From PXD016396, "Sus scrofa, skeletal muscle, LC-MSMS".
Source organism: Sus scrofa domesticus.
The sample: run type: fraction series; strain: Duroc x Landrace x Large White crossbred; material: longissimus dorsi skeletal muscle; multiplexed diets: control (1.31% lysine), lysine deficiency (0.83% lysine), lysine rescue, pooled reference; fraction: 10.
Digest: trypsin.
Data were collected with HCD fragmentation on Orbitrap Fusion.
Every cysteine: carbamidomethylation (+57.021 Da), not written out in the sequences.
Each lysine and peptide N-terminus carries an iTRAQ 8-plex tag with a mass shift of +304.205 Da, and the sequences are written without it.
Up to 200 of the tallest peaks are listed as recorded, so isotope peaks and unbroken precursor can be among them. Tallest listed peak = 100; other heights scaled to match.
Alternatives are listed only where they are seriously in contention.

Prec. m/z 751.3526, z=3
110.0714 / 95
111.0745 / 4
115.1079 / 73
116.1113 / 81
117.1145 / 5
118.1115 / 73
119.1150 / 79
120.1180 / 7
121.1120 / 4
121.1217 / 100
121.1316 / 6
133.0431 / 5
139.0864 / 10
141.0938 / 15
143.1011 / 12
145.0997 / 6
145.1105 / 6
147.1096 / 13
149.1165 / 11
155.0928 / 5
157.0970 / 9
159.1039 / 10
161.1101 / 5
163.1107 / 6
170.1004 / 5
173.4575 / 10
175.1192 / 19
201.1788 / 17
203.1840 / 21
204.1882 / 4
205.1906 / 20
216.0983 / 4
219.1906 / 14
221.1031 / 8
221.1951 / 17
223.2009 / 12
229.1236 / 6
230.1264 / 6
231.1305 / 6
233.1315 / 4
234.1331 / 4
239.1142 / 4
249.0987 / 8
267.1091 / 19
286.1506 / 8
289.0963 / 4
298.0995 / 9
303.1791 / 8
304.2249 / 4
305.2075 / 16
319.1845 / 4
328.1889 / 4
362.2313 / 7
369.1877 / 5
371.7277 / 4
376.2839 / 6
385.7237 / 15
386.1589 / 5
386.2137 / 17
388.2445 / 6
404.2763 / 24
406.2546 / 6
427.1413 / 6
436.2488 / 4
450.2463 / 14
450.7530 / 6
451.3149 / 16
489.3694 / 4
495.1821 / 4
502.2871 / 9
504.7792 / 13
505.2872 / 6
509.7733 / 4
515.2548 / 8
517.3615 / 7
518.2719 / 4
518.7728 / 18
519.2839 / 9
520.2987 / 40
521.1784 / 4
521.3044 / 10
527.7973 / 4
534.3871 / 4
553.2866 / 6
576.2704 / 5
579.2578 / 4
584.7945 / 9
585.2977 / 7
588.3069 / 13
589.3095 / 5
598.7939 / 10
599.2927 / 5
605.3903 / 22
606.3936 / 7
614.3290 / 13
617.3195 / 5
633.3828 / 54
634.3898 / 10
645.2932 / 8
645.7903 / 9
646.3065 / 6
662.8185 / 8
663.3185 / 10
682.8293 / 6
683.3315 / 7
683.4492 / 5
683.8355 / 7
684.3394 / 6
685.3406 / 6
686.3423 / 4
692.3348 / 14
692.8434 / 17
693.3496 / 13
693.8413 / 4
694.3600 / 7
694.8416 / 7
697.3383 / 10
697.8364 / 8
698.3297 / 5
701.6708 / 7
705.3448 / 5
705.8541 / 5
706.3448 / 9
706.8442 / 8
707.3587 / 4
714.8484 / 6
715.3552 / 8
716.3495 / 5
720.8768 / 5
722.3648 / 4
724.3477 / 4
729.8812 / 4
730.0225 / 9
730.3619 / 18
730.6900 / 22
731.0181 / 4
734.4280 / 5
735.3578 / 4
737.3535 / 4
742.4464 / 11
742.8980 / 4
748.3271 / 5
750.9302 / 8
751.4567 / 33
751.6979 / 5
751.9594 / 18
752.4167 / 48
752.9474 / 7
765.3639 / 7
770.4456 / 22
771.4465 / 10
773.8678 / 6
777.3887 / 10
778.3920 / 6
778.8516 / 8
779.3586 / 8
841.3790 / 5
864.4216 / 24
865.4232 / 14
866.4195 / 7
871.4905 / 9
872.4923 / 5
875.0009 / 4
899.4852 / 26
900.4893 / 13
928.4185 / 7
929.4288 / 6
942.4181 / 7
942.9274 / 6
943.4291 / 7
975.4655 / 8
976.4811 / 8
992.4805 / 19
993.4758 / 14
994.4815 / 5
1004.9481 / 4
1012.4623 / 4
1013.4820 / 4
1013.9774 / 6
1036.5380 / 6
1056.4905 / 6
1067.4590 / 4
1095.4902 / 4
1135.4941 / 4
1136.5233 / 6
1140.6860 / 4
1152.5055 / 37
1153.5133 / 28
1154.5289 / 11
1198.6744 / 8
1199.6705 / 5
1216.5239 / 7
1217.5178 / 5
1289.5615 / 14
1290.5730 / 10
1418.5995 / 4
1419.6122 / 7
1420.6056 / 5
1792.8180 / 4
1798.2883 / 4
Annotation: 175.1192 y1 +R, 303.1791 y2 +Q, 579.2578 y4 +EM(+15.99), 841.3790 y6 +YV, 928.4185 y7 +S, 1056.4905 y8 +Q, 1216.5239 y9 +C, 406.2546 b1 +T, 520.2987 b2 +N, 633.3828 b3 +I, 770.4456 b4 +H, 385.7237 b4²⁺, 899.4852 b5 +E, 450.2463 b5²⁺, 1036.5380 b6 +H, 518.7728 b6²⁺, 598.7939 b7²⁺ +C, 662.8185 b8²⁺ +Q, 706.3448 b9²⁺ +S, 286.1506 y2-NH3, 386.2137 y3-CH4SO, 515.2548 y4-CH4SO, 777.3887 y6-CH4SO, 864.4216 y7-CH4SO, 992.4805 y8-CH4SO, 1152.5055 y9-CH4SO, 1289.5615 y10-CH4SO, 1418.5995 y11-CH4SO, 502.2871 b2-H2O, 509.7733 b6-H2O²⁺, 697.3383 b9-H2O²⁺, 778.8516 b10-H2O²⁺, 605.3903 a3, 742.4464 a4, 871.4905 a5, 730.0225 prec-CH4SO³⁺, 427.1413 int(EHC), 110.0714 imm(H), 133.0431 imm(C(cam)), 115.1079 reporter, 116.1113 reporter, 117.1145 reporter, 118.1115 reporter, 119.1150 reporter, 120.1180 reporter, 121.1120 reporter, 121.1217 reporter, 111.0745 imm(H)+i, 521.3044 b2+i, 599.2927 b7²⁺+i, 606.3936 a3+i, 634.3898 b3+i, 663.3185 b8²⁺+i, 697.8364 b9-H2O²⁺+i, 706.8442 b9²⁺+i, 730.3619 prec-CH4SO³⁺+i, 730.6900 prec-CH4SO³⁺+2i, 731.0181 prec-CH4SO³⁺+3i, 771.4465 b4+i, 778.3920 y6-CH4SO+i, 779.3586 b10-H2O²⁺+i, 865.4232 y7-CH4SO+i, 866.4195 y7-CH4SO+2i, 872.4923 a5+i, 900.4893 b5+i, 929.4288 y7+i, 993.4758 y8-CH4SO+i, 994.4815 y8-CH4SO+2i, 1153.5133 y9-CH4SO+i, 1217.5178 y9+i, 1290.5730 y10-CH4SO+i, 1419.6122 y11-CH4SO+i, 1420.6056 y11-CH4SO+2i
Top hit: TNIHEHCQSYVEM(+15.99)QR (99%)
Elemental formula: C86[13C]7H146N29[15N]O31S2
Precursor error: -2.5 ppm
Share of listed intensity explained: 56%
Residues the ladder does not order: Y10-V11, E12-M13